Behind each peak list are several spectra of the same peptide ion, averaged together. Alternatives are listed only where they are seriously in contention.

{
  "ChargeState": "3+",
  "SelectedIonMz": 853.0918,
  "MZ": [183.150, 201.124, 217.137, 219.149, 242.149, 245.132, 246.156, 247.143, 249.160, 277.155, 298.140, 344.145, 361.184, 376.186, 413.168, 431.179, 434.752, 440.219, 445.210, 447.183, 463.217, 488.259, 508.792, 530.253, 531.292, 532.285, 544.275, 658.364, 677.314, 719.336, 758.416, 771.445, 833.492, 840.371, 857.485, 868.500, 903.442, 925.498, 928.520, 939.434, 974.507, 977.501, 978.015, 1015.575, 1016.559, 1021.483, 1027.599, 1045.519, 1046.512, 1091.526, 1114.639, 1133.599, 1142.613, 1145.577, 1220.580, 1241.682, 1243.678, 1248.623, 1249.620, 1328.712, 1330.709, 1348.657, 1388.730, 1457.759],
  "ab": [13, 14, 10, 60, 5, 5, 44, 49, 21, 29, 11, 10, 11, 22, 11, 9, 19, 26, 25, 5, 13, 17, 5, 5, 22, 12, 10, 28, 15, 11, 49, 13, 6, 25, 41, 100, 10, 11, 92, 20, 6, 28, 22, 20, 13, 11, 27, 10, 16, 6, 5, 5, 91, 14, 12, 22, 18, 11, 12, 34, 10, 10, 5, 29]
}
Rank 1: LYYYPPDSN[Deamidated]TVEVFPIGIGQAGR
Reliability: 90%
Formula: C119H173N27O36; Cleavages seen: 9 of 22; Source protein: Probable L,D-transpeptidase ErfK/SrfK (erfK, P39176); Location: 107-129
Annotated peaks: 868.500 = y9; 277.155 = b2; 658.364 = y7; 440.219 = b3; 376.186 = internal-EVF; 249.160 = a2; 1015.575 = y10; 434.752 = y9^2+; 1243.678 = y12; 488.259 = y5; 771.445 = y8; 1114.639 = y11

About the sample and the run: Organism of origin: Escherichia coli. Peptides were fragmented with HCD.